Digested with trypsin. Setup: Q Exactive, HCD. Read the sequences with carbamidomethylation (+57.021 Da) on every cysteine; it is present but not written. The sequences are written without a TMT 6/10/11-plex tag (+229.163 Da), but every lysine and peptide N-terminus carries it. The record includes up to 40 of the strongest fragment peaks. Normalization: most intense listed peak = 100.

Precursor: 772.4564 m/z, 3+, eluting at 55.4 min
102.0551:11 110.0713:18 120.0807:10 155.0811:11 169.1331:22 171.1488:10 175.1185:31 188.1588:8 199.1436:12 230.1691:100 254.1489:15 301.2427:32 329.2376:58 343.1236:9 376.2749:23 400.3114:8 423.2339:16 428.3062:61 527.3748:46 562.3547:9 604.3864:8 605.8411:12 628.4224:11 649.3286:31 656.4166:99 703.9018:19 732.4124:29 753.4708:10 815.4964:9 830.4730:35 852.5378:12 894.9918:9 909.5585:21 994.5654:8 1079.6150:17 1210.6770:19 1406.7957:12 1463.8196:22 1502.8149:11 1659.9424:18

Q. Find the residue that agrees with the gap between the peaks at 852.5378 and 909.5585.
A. The gap is 57.0207, which matches glycine (G), residue mass 57.0215.

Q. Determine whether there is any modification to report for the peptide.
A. No modification to report.

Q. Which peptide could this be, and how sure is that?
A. VVVEPVGPVGFKPETFR
P(correct): 99%

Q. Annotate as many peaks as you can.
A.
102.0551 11 imm E
110.0713 18 ?
120.0807 10 imm F
155.0811 11 GP internal
169.1331 22 ?
171.1488 10 VV-28 internal
175.1185 31 y1
188.1588 8 ?
199.1436 12 VV internal
230.1691 100 tag ion
254.1489 15 PVG internal
301.2427 32 a1
329.2376 58 b1
343.1236 9 ?
376.2749 23 ?
400.3114 8 a2
423.2339 16 y3
428.3062 61 b2
527.3748 46 b3
562.3547 9 GFK internal
604.3864 8 ?
605.8411 12 y8^2+
628.4224 11 a4
649.3286 31 y5
656.4166 99 b4
703.9018 19 y10^2+
732.4124 29 y11^2+
753.4708 10 b5
815.4964 9 ?
830.4730 35 y13^2+
852.5378 12 b6
894.9918 9 y14^2+
909.5585 21 b7
994.5654 8 ?
1079.6150 17 ?
1210.6770 19 y8
1406.7957 12 y10
1463.8196 22 y11
1502.8149 11 ?
1659.9424 18 y13